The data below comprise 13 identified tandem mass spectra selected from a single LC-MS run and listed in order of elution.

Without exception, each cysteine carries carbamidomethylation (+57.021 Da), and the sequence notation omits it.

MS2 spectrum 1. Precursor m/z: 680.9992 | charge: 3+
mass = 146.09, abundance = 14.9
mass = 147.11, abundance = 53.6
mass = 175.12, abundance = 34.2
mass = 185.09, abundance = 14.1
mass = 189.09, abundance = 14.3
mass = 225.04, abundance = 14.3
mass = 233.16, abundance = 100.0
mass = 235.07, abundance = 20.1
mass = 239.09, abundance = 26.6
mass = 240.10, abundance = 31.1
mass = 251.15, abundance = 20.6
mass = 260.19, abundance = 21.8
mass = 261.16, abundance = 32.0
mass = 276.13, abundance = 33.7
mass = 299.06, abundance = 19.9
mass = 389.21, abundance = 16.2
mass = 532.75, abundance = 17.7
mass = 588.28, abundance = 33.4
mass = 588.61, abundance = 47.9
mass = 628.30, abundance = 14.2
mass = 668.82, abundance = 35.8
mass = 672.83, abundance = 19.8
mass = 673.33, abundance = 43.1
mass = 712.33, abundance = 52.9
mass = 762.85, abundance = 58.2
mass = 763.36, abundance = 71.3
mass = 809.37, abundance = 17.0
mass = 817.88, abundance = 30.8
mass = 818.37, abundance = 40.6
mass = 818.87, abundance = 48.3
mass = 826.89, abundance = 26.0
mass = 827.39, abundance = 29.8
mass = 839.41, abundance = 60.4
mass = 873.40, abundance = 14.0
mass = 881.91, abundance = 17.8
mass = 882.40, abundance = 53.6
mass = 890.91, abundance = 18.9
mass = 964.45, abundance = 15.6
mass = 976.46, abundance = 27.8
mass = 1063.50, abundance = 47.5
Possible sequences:
* IFQQTSSSVSHGSSSSSSLK (99%)
Modifications: none | Theoretical neutral mass: 2039.9760 Da | Precursor error: -0.1 ppm | Organism: Sparus aurata | Order taken from the database: S7-V9, G12-S18
Fragment ions: a2 (233.16), y16(2+)+i (763.36), y9 (839.41), y16(2+) (762.85), y1 (147.11), y15(2+) (712.33), y17-NH3(2+)+i (818.87), y11 (1063.50), y17-NH3(2+) (818.37), y14(2+) (668.82), int FQ (276.13), b2 (261.16), y17-H2O(2+) (817.88), y17(2+)+i (827.39), y10 (976.46), y17(2+) (826.89), y2 (260.19), y18(2+) (890.91), y18-H2O(2+) (881.91), b3 (389.21), y19(2+) (964.45), int TS (189.09)

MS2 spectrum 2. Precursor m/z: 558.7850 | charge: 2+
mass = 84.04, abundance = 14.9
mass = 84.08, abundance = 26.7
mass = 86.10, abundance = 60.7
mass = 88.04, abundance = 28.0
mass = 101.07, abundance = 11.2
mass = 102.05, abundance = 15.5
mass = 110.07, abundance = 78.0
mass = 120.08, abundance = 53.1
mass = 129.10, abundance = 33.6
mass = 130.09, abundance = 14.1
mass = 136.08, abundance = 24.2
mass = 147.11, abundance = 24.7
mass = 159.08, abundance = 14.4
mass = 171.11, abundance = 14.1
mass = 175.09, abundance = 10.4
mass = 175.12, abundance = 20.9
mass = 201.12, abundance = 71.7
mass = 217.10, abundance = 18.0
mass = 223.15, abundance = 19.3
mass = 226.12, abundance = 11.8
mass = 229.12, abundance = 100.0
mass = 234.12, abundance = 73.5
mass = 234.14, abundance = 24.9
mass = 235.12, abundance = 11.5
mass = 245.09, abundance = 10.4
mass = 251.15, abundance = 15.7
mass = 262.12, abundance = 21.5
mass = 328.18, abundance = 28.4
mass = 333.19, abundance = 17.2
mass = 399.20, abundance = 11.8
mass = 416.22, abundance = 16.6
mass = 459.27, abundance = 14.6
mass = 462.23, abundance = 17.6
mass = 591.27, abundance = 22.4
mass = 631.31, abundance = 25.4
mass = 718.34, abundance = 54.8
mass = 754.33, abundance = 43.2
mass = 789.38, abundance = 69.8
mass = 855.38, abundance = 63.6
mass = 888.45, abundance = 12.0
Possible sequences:
* DLVASAGSPGSR (99%)
Modifications: none | Theoretical neutral mass: 1115.5571 Da | Precursor error: -1.5 ppm | Organism: Sparus aurata | Order taken from the database: D1-L2, A6-S8, P9-S11
Fragment ions: b2 (229.12), a2 (201.12), y9 (789.38), L/I immonium (86.10), y8 (718.34), b3 (328.18), a1 (88.04), y7 (631.31), y1 (175.12), y4 (416.22), int AS (159.08), int VA (171.11), y10 (888.45), y4-NH3 (399.20)
Apparently also in the isolation window: NFTYEEGTR [z=2] - b2 (262.12), y3 (333.19), y4 (462.23), y5 (591.27), y6 (754.33), y7 (855.38)

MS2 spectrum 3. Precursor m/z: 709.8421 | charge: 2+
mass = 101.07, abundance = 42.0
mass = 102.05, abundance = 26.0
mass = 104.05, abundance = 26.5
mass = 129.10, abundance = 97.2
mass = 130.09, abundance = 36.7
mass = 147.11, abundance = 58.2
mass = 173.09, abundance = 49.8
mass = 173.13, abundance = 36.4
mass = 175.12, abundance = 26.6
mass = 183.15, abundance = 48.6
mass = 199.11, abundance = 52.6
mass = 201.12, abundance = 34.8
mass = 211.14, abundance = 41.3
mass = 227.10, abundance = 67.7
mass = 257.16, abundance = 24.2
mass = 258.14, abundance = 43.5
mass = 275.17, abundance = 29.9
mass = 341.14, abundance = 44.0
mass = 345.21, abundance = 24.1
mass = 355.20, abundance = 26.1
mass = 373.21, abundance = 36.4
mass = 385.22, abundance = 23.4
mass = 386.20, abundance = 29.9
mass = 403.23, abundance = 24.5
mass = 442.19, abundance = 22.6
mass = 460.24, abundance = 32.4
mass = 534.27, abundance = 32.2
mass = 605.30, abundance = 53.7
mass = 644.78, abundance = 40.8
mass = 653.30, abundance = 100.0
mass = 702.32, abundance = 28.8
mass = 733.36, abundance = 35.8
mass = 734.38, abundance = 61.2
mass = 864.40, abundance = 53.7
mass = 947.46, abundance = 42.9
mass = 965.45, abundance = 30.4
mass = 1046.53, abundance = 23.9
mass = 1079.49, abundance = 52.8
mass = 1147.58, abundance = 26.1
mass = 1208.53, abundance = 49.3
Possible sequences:
* LPENTMQAMQQK (99%)
Modifications: none | Theoretical neutral mass: 1417.6694 Da | Precursor error: +0.2 ppm | Organism: Sparus aurata | Order taken from the database: none
Fragment ions: y11(2+) (653.30), y1-H2O (129.10), int PE (227.10), y1 (147.11), y5 (605.30), y7 (864.40), y9 (1079.49), int PE-CO (199.11), y10 (1208.53), a2 (183.15), int PEN (341.14), y2-NH3 (258.14), Q immonium (101.07), b2 (211.14), y11-NH3(2+) (644.78), y1-NH3 (130.09), y6 (733.36), y4 (534.27), y8 (965.45), y2 (275.17), y3-NH3 (386.20), M immonium (104.05), E immonium (102.05), y3 (403.23), y2-H2O (257.16), y3-H2O (385.22), int PENT (442.19)

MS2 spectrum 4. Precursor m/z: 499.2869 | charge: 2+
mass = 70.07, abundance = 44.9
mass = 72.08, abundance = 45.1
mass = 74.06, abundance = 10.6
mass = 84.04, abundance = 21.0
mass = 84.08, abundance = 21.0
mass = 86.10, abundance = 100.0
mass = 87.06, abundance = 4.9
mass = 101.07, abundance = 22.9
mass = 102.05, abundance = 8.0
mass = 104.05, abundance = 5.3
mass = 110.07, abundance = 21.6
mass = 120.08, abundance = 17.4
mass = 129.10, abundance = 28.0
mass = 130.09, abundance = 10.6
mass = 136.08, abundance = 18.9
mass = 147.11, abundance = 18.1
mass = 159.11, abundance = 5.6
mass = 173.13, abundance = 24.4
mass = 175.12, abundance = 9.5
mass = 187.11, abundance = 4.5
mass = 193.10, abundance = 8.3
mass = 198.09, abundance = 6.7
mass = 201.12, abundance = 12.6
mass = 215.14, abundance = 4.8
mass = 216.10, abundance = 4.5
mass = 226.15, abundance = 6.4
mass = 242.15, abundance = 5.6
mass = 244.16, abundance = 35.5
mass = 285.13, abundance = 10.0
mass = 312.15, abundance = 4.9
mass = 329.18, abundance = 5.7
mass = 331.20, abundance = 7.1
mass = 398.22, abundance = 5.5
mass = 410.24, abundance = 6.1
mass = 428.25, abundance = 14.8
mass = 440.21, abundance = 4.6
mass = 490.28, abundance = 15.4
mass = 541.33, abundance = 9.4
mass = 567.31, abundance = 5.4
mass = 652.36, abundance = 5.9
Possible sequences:
* QSLQLPSPK (99%)
Modifications: none | Theoretical neutral mass: 996.5604 Da | Precursor error: -1.1 ppm | Organism: Sparus aurata | Order taken from the database: Q1-S2
Fragment ions: L/I immonium (86.10), P immonium (70.07), y2 (244.16), y1-H2O (129.10), int SL-CO (173.13), a1 (101.07), Q-NH3 immonium (84.04), K-NH3 immonium (84.08), y1 (147.11), precursor-H2O(2+) (490.28), y4 (428.25), int SL (201.12), y1-NH3 (130.09), y5 (541.33), y3 (331.20), b2-H2O (198.09), y2-H2O (226.15), y4-H2O (410.24), y6-NH3 (652.36), b3 (329.18), int LQ (242.15), b3-NH3 (312.15), b4-NH3 (440.21), b2 (216.10)

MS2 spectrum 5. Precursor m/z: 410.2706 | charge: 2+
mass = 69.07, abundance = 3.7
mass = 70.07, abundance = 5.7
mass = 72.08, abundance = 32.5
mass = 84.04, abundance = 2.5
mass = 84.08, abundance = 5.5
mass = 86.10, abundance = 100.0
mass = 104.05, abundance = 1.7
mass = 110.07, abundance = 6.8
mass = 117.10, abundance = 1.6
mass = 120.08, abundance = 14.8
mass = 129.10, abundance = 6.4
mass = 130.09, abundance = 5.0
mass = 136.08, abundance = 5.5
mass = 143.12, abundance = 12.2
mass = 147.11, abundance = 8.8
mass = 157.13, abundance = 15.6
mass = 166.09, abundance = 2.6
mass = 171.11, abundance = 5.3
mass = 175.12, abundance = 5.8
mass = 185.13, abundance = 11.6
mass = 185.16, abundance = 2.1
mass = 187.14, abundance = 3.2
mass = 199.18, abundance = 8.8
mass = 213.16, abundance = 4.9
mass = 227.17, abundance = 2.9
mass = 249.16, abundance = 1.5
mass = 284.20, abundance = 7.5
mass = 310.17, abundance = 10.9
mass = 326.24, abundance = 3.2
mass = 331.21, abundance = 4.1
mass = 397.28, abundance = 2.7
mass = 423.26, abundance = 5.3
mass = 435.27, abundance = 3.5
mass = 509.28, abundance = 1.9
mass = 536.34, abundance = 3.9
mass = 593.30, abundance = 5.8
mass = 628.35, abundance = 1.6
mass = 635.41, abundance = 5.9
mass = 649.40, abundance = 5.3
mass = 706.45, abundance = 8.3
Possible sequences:
* IAVLLYK (99%)
Modifications: none | Theoretical neutral mass: 818.5266 Da | Precursor error: +0.1 ppm | Organism: Sparus aurata | Order taken from the database: none
Fragment ions: L/I immonium (86.10), V immonium (72.08), a2 (157.13), int AV-CO (143.12), b2 (185.13), y2 (310.17), y1 (147.11), int LL-CO (199.18), y6 (706.45), b3 (284.20), y1-H2O (129.10), y5 (635.41), Y immonium (136.08), K-NH3 immonium (84.08), int AV (171.11), y3 (423.26), y1-NH3 (130.09), int VL (213.16), y4 (536.34), int VLL (326.24), int LL (227.17), b4 (397.28), int VL-CO (185.16)

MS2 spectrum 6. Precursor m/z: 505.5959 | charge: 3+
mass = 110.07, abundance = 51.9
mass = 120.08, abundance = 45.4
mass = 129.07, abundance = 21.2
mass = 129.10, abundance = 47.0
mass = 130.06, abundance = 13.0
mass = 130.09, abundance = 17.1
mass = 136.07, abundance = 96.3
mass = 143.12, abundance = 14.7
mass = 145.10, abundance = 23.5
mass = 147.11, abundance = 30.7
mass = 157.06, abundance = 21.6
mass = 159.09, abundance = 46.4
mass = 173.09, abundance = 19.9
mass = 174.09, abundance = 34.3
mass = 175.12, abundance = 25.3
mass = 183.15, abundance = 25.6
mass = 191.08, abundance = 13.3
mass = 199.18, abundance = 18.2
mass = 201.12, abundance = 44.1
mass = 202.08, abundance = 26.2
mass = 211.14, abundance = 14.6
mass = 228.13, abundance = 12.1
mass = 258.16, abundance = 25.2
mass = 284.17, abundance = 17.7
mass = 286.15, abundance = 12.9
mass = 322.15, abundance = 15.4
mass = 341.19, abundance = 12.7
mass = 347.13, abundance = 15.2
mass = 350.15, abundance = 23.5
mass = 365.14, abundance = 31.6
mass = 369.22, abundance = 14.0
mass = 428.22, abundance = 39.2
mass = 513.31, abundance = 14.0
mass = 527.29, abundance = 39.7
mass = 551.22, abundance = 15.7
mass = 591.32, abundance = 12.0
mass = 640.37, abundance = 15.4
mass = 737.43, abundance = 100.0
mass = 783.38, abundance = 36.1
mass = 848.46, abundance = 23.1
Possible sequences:
* NSYWVQPLVSGHK (99%)
Modifications: none | Theoretical neutral mass: 1513.7678 Da | Precursor error: -1.2 ppm | Organism: Sparus aurata | Order taken from the database: N1-S2, V5-Q6
Fragment ions: y7 (737.43), Y immonium (136.07), H immonium (110.07), y1-H2O (129.10), W immonium (159.09), y5 (527.29), y4 (428.22), a2 (174.09), b3 (365.14), y1 (147.11), b2 (202.08), int PL-CO (183.15), int WV-CO (258.16), int YW (350.15), y8-NH3 (848.46), y2 (284.17), y1-NH3 (130.09), b4 (551.22), y6 (640.37), int YW-CO (322.15), b3-H2O (347.13), int PL (211.14), y7(2+) (369.22), int WV (286.15), y3 (341.19), int VQ (228.13), int PLVSGH (591.32)

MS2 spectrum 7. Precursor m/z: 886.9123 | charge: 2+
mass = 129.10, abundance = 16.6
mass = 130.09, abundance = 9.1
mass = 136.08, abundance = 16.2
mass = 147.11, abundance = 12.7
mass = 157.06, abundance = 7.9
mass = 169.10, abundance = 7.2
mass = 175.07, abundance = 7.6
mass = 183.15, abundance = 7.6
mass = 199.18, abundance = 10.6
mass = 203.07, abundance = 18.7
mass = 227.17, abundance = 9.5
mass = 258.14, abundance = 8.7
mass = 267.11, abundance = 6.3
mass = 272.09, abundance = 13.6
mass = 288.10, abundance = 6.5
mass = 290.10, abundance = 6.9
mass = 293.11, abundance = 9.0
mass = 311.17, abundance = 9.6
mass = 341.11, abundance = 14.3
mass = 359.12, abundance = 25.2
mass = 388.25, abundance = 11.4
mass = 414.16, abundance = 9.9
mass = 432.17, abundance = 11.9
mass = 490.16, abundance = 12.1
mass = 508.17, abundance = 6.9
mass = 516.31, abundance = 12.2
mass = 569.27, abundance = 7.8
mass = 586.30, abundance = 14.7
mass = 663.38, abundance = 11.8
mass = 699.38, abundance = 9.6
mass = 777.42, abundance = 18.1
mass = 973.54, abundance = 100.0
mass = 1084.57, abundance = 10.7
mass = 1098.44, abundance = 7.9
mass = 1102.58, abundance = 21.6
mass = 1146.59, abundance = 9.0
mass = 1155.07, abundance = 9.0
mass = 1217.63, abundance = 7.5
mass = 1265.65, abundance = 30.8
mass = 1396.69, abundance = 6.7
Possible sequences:
* SDSSMYEPVNFQLQK (99%)
Modifications: none | Theoretical neutral mass: 1771.8087 Da | Precursor error: +0.8 ppm | Organism: Sparus aurata | Order taken from the database: S1-D2, P8-V9, L13-Q14
Fragment ions: y8 (973.54), y10 (1265.65), b4-H2O (359.12), y9 (1102.58), b2 (203.07), y6 (777.42), y1-H2O (129.10), Y immonium (136.08), int PVNFQ (586.30), b3-H2O (272.09), y1 (147.11), y4 (516.31), b5-H2O (490.16), y5 (663.38), y3 (388.25), y9-H2O (1084.57), int PVN (311.17), int PVNFQL (699.38), y1-NH3 (130.09), int YE (293.11), y2-NH3 (258.14), a2 (175.07), b5 (508.17), b3 (290.10), y11 (1396.69)

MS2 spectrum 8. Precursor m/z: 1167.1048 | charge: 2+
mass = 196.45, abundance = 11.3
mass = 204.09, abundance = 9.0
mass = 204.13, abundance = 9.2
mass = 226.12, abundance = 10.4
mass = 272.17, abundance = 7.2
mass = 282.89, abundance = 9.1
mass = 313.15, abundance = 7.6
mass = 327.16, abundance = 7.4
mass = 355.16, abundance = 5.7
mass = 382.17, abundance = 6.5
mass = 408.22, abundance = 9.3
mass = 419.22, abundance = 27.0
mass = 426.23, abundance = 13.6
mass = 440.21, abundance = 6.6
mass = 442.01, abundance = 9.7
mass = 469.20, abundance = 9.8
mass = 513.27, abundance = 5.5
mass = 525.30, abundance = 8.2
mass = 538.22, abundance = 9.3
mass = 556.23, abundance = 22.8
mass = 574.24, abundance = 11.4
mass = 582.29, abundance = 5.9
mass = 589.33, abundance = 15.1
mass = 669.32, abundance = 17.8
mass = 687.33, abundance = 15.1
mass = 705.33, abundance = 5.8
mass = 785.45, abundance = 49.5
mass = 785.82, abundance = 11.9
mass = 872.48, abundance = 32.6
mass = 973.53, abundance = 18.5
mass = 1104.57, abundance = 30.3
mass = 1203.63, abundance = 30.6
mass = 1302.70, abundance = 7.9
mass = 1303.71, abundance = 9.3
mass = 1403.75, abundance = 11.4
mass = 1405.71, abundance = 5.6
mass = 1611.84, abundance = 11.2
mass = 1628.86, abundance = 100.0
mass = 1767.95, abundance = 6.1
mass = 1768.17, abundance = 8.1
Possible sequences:
* TASASSSLPQTVVMTSPVGLSQGK (90%)
Modifications: none | Theoretical neutral mass: 2332.1944 Da | Precursor error: +0.3 ppm | Organism: Sparus aurata | Order taken from the database: T1-L8, P9-Q10, P17-V18, G19-L20, S21-Q22, G23-K24
Fragment ions: y16 (1628.86), y8 (785.45), y9 (872.48), y12 (1203.63), y11 (1104.57), y4 (419.22), y10 (973.53), y6 (589.33), b8-H2O (687.33), int SLPQ (426.23), b7-H2O (574.24), y14 (1403.75), y16-NH3 (1611.84), int PQ (226.12), y13+i (1303.71), y2 (204.13), int PQTVV (525.30), y13 (1302.70), b4-H2O (313.15), int PQT (327.16), b8 (705.33)

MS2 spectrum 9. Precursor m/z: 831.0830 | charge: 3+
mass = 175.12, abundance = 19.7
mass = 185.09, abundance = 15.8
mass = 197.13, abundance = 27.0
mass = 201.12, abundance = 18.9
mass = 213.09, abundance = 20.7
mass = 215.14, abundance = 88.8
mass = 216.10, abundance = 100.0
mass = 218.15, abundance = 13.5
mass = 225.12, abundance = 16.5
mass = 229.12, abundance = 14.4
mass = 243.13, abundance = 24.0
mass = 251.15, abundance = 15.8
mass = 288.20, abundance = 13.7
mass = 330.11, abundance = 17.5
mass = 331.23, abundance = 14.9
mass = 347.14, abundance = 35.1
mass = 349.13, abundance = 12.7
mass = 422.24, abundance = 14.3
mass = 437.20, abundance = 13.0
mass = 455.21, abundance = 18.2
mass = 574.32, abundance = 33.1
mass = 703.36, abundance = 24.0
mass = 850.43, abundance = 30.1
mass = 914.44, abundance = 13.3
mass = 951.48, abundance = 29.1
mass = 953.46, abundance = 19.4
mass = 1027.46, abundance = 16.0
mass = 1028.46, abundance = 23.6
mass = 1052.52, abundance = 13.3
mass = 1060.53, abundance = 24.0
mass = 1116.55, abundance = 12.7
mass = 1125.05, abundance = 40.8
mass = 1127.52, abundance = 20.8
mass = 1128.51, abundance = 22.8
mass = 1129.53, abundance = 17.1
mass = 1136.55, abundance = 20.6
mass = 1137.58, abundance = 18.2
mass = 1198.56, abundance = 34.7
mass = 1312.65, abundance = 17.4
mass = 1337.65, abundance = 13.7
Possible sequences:
* EIETLNDRLAAEGQTFEGADLAK (90%)
Modifications: none | Theoretical neutral mass: 2490.2238 Da | Precursor error: +1.3 ppm | Organism: Sparus aurata | Order taken from the database: E1-I2, T4-L5, N6-E12, G13-Q14, G18-D20, A22-K23
Fragment ions: a2 (215.14), y21(2+) (1125.05), y6 (574.32), y8 (850.43), y9 (951.48), b2 (243.13), y20(2+) (1060.53), y7 (703.36), y11 (1136.55), y18(2+) (953.46), y2-NH3 (201.12), b4-H2O (455.21), b10-H2O (1137.58), b2-H2O (225.12), y3 (331.23), int DL (229.12), b12-H2O (1337.65), y2 (218.15), y21-NH3(2+) (1116.55)

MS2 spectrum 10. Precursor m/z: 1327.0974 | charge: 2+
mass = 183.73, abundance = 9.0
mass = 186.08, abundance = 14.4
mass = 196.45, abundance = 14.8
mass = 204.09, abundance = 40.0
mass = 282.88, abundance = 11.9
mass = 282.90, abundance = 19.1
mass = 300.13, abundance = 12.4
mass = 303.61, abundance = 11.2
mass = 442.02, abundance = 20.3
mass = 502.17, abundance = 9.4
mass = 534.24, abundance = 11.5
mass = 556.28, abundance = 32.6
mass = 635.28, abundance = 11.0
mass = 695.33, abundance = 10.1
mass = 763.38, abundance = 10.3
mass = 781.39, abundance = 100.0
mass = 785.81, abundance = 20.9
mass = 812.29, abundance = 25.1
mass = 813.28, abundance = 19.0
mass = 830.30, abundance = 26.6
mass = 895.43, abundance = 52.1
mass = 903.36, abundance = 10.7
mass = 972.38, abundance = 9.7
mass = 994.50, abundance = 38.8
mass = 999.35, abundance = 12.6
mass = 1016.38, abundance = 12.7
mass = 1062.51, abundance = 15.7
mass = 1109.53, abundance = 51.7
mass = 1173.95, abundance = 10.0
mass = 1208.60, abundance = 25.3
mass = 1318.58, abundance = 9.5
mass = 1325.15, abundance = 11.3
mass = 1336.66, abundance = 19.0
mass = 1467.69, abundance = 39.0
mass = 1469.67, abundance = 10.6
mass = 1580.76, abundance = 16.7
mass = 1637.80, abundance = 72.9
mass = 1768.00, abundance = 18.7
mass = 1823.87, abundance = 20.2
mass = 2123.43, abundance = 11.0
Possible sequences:
* DGWGDGGNAWGLMQVDVNPQGGGHTK (90%)
Modifications: none | Theoretical neutral mass: 2652.1775 Da | Precursor error: +1.0 ppm | Order taken from the database: D1-A9, P19-Q20, G21-K26
Fragment ions: y8 (781.39), y16 (1637.80), y9 (895.43), y11 (1109.53), y14 (1467.69), y10 (994.50), y6 (556.28), b9 (830.30), y12 (1208.60), b9-H2O (812.29), y17 (1823.87), y13 (1336.66), b9-NH3 (813.28), y15 (1580.76), b10 (1016.38), b10-NH3 (999.35), int GGNA (300.13), int PQGGGH (534.24), y8-H2O (763.38), precursor-NH3(2+) (1318.58)

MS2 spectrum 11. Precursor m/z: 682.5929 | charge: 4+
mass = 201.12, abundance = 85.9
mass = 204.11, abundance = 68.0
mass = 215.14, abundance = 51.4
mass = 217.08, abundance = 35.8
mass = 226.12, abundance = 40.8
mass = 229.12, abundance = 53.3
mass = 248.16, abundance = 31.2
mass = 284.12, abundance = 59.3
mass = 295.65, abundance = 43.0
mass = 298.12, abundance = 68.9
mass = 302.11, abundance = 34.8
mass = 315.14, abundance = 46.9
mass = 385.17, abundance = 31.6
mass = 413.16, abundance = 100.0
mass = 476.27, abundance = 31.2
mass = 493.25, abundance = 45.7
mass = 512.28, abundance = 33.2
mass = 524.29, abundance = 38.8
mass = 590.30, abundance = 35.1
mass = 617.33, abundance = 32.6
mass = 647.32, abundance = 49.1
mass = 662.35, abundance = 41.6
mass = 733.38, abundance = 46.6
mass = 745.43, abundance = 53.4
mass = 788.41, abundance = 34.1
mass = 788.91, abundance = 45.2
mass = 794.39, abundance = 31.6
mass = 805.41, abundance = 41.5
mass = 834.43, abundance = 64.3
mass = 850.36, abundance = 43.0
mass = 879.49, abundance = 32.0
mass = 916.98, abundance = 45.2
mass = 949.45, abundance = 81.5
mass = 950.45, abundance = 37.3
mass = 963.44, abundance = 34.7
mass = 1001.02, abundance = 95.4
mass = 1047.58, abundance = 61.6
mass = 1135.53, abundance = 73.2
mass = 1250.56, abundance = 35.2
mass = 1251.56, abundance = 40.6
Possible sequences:
* WQPGEEPAGSIVQDSRLDHIFFAK (90%)
Modifications: none | Theoretical neutral mass: 2726.3453 Da | Precursor error: -1.0 ppm | Organism: Sparus aurata | Order taken from the database: W1-Q2, P3-E6, P7-A8, G9-I11, V12-D14, S15-I20, F21-K24
Fragment ions: int PGEE (413.16), y18(2+) (1001.02), y2-NH3 (201.12), b2-NH3 (298.12), int PGE (284.12), b2 (315.14), y16(2+) (916.98), y13(2+)+i (788.91), int PAG (226.12), y13(2+) (788.41), y4 (512.28), y10(2+) (617.33)

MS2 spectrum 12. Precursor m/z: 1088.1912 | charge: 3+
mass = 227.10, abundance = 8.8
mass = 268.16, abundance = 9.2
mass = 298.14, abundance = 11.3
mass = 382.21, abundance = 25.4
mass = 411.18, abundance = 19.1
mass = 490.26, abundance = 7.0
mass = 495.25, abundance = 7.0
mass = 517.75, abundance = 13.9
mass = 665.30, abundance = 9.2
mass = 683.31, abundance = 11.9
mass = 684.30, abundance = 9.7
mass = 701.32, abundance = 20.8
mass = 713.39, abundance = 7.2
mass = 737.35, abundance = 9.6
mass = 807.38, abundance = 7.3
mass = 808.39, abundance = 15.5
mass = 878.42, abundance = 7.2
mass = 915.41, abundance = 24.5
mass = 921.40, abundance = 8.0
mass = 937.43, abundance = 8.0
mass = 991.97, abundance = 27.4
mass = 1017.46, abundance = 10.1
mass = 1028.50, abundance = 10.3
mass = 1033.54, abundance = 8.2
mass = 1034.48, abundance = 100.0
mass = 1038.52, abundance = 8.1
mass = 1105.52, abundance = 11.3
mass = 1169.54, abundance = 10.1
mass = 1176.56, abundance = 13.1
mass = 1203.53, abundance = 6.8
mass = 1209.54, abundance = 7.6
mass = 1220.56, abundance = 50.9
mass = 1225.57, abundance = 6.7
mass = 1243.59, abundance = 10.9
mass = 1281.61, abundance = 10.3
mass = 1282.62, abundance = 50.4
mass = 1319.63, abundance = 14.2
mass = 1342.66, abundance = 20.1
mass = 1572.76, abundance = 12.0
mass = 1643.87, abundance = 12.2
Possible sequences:
* MSTPGLNPPTFQQTDLSQVWPEANQNFSK (90%)
Modifications: none | Theoretical neutral mass: 3261.5401 Da | Precursor error: +3.6 ppm | Organism: Sparus aurata | Order taken from the database: M1-N7, P8-Q18, N24-Q25, N26-K29
Fragment ions: y9 (1034.48), y10 (1220.56), int PGLN (382.21), b7 (701.32), y7 (808.39), y11 (1319.63), y9(2+) (517.75), b7-H2O (683.31), int PEA (298.14), y22(2+) (1281.61), y9-NH3 (1017.46), b7-NH3 (684.30), y6 (737.35), int PGL (268.16), int PE (227.10), y8 (937.43), y4 (495.25), y10-NH3 (1203.53)
Apparently also in the isolation window: KYTAPAVCFMIPPTDPEAVAIADNMASQQK [z=3] - y4 (490.26), y8 (921.40), y10 (1105.52), b10 (1169.54), y11 (1176.56), b11 (1282.62), y15 (1572.76)

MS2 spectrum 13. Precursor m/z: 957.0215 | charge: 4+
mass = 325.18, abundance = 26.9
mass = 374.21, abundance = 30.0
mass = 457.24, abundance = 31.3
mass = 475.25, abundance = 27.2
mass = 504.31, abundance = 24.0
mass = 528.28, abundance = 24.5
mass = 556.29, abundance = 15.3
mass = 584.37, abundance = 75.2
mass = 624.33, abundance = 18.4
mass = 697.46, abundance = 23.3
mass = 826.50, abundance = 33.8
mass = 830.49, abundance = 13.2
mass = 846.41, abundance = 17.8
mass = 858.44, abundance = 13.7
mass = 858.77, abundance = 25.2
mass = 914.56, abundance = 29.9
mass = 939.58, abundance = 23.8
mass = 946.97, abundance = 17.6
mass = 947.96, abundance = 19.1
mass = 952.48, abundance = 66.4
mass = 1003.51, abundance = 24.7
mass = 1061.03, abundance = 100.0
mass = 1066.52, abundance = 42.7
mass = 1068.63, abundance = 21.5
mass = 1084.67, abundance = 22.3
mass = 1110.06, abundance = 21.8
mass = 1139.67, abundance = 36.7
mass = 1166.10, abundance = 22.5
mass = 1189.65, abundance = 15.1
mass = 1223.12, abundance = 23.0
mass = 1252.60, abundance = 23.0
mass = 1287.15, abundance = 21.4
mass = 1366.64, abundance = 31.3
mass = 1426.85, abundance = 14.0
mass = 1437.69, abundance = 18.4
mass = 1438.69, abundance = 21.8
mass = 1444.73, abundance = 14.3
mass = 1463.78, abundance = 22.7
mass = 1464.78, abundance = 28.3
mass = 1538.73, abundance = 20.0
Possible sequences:
* LATELMQHEVNLERDILDPLNQLAEIEIPNILK (90%)
Modifications: none | Theoretical neutral mass: 3824.0394 Da | Precursor error: +4.6 ppm | Organism: Sparus aurata | Order taken from the database: L1-I16, P19-L20, P29-K33
Fragment ions: b18(2+) (1061.03), y5 (584.37), y10 (1139.67), y7 (826.50), int PLN (325.18), b22(3+)+i (858.77), b17(2+) (1003.51), y8 (939.58), y6 (697.46), b21(2+) (1223.12), b20(2+) (1166.10), y9 (1068.63), b22(2+) (1287.15), b16(2+) (946.97), b22(3+) (858.44)

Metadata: The sample was taken from Sparus aurata. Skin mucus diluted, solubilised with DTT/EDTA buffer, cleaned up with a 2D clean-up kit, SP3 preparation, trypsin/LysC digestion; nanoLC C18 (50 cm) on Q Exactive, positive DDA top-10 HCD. Experimental condition: material: skin mucus; treatment: hypoxia. Protein digestion was performed with trypsin. Spectrometer: Q Exactive.